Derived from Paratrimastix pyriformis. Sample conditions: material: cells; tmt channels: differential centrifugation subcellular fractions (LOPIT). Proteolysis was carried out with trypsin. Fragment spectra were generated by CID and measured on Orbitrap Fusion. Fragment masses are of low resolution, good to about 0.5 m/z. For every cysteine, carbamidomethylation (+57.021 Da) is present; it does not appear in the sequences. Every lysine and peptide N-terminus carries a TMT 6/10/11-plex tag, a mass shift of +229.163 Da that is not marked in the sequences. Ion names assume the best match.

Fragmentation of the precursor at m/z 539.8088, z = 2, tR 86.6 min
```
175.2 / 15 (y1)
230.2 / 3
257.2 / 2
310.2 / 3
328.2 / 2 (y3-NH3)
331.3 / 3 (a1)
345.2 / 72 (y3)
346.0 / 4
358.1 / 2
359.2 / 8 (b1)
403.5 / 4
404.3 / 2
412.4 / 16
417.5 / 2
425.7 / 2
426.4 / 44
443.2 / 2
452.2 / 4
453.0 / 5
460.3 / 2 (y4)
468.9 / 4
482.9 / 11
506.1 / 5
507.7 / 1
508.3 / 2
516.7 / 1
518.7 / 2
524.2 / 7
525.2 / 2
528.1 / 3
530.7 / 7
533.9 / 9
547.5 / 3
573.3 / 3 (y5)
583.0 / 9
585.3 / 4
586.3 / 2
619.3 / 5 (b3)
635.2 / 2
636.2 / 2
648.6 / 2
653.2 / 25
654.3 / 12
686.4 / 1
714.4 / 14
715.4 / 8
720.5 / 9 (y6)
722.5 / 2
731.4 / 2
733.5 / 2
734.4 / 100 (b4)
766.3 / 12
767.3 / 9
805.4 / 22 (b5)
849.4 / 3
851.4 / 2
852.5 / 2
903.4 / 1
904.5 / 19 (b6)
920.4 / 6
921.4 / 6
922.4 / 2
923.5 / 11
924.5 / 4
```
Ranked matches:
- EFLDAVR (very strong)
Formula: C46[13C]4H80N11[15N]O14 | Monoisotopic mass: 1077.6021 Da | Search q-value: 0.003 | Source protein: Isocitrate dehydrogenase [NADP] (PAPYR_1538, A0ABQ8USP9) | Position in protein: 397-403 | Precursor neutral mass: 1077.603 Da | Specificity: one end was not made by the enzyme | Order not shown by the fragments: none